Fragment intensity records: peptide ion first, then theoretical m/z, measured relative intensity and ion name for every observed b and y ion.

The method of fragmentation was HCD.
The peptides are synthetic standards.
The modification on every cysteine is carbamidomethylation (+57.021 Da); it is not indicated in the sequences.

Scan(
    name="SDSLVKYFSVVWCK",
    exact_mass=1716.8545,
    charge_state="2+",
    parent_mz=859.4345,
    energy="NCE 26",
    mass=[147.1128, 203.0663, 290.0983, 307.1435, 403.1823, 493.2228, 502.2508, 592.2912, 608.8128, 613.3268, 630.3457, 658.3470, 691.3596, 706.3665, 714.8890, 758.4050, 778.3916, 786.3818, 793.4091, 815.9185, 925.4600, 940.4775, 1027.5095, 1088.5233, 1126.5779, 1216.6183, 1225.6464, 1315.6868, 1411.7256, 1571.7562],
    i=[17, 6, 36, 94, 69, 100, 54, 39, 23, 2, 7, 15, 10, 7, 8, 86, 32, 4, 34, 2, 50, 20, 9, 82, 21, 68, 29, 17, 9, 2],
    ion=["y1", "b2", "b3", "y2", "b4", "y3", "b5", "y4", "y9^2", "b11^2", "b6", "y10^2", "y5", "b12^2", "y11^2", "y12^2", "y6", "b13^2", "b7", "y13^2", "y7", "b8", "b9", "y8", "b10", "y9", "b11", "y10", "b12", "b13"]
)

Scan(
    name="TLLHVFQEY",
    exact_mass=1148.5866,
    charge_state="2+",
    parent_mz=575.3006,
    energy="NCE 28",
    mass=[182.0812, 215.1390, 311.1237, 356.2130, 420.2423, 439.1823, 465.2820, 484.7636, 564.3504, 586.2507, 711.4188, 839.4774, 935.4622, 968.5200],
    i=[100, 20, 10, 2, 11, 2, 22, 8, 44, 1, 35, 52, 11, 52],
    ion=["y1", "b2", "y2", "b6^2", "b7^2", "y3", "b4", "b8^2", "b5", "y4", "b6", "b7", "y7", "b8"]
)

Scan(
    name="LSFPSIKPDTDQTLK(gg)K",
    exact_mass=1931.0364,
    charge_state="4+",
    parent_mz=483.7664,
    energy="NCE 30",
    mass=[147.1128, 201.1234, 302.1949, 348.1918, 389.2507, 445.2445, 474.2614, 502.3347, 528.9579, 577.9807, 580.3013, 603.3824, 644.3488, 700.8908, 731.4410, 744.4069, 792.9332, 846.4680, 947.5156, 1159.5953],
    i=[17, 45, 5, 5, 60, 5, 4, 47, 100, 6, 19, 65, 24, 9, 16, 39, 95, 4, 6, 41],
    ion=["y1", "b2", "y4^2", "b3", "y2", "b4", "y7^2", "y3", "y13^3", "y14^3", "y9^2", "y4", "y10^2", "y11^2", "y5", "y12^2", "y13^2", "y6", "y7", "y9"]
)